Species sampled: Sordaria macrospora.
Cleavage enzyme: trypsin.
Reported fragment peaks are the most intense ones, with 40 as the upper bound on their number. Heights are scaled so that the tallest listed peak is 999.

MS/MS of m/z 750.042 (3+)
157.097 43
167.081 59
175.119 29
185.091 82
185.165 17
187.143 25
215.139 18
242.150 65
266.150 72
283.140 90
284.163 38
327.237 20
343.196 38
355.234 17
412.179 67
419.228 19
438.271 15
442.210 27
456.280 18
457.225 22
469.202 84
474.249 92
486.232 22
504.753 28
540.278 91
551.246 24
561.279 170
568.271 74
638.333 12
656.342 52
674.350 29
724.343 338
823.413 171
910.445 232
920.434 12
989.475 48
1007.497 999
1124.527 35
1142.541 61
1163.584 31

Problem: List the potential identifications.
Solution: AGILTSMPGQEGVPSVYSPMAR
Certainty: firm
Lower-ranked matches: none in contention

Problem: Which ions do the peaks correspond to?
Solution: 175.12 -> y1 | 474.25 -> y4 | 561.28 -> y5 | 724.34 -> y6 | 823.41 -> y7 | 910.45 -> y8 | 1007.50 -> y9 | 1163.58 -> y11 | 242.15 -> b3 | 355.23 -> b4 | 456.28 -> b5 | 674.35 -> b7 | 1142.54 -> b12 | 457.23 -> y4-NH3 | 989.48 -> y9-H2O | 438.27 -> b5-H2O | 656.34 -> b7-H2O | 1124.53 -> b12-H2O | 327.24 -> a4 | 157.10 -> internal GV | 167.08 -> internal PS-H2O | 185.09 -> internal PS | 187.14 -> internal LT-CO | 215.14 -> internal LT | 283.14 -> internal PGQ | 412.18 -> internal PGQE | 469.20 -> internal PGQEG | 568.27 -> internal PGQEGV

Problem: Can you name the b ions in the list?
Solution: b3, b4, b5, b7 and b12.